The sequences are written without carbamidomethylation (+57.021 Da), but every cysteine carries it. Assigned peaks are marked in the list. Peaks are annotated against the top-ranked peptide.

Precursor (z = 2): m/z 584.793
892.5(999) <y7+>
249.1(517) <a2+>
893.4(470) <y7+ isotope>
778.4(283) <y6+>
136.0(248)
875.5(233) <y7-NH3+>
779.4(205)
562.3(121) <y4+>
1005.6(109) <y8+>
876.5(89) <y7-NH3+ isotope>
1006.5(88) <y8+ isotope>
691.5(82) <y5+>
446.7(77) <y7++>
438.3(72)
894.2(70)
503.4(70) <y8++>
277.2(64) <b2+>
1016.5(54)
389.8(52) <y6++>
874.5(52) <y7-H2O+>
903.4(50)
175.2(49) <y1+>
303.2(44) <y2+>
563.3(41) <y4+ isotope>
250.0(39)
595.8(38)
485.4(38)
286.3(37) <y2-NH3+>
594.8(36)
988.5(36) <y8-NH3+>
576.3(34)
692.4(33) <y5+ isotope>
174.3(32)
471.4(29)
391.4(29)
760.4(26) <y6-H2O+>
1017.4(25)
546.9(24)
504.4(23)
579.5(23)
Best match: YINSECVKR (prob. 99%)
Modified residues: only the fixed ones
Chemical formula: C49H81N15O16S
Calculated monoisotopic mass: 1167.5706 Da
Share of listed intensity explained: 77%
Bonds covered: 7 of 8
Observed mass: 1167.571 Da

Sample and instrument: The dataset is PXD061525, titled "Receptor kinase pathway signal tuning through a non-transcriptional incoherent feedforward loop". This one is from Arabidopsis thaliana. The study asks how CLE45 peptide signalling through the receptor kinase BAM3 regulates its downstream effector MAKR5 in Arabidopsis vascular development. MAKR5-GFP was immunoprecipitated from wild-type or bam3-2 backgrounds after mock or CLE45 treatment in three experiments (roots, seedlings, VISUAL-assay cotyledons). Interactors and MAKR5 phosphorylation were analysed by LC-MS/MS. Sample conditions: treatment: CLE45 peptide; material: roots; dose: 20 nM; time: 3 h treatment; extract: anti-GFP immunoprecipitate, gel lane 15-250 kDa. The protein sample was treated with trypsin for digestion. The spectra were recorded on Orbitrap Fusion. Low-resolution MS/MS; allow 0.5 m/z on fragment masses.